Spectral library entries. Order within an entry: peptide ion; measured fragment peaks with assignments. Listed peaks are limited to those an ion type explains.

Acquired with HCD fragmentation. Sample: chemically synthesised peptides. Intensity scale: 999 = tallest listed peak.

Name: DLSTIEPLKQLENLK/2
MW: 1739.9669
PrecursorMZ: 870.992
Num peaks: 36
129.10 232 y1-H2O
147.11 242 y1
201.12 123 a2
229.12 106 b2
260.20 157 y2
298.14 66 b3-H2O
339.24 63 int(PLK)
374.24 141 y3
399.19 363 b4-H2O
417.20 140 b4
502.29 56 a5
503.29 67 y4
512.27 306 b5-H2O
530.29 117 b5
541.84 88 y9++
597.35 91 y10-H2O++
606.36 113 y10++
641.32 69 b6-H2O
659.33 161 b6
662.90 113 y11++
684.38 106 b12++
713.42 234 y12++
744.43 122 y6
756.94 425 y13++
797.94 195 b14++
813.48 350 y14++
861.97 999 precursor-H2O++
862.49 910 precursor-NH3++
1065.62 72 y9-NH3
1082.66 931 y9
1211.70 401 y10
1324.80 125 y11
1367.75 133 b12
1425.84 61 y12
1481.79 110 b13
1594.90 85 b14
Match confidence: near certain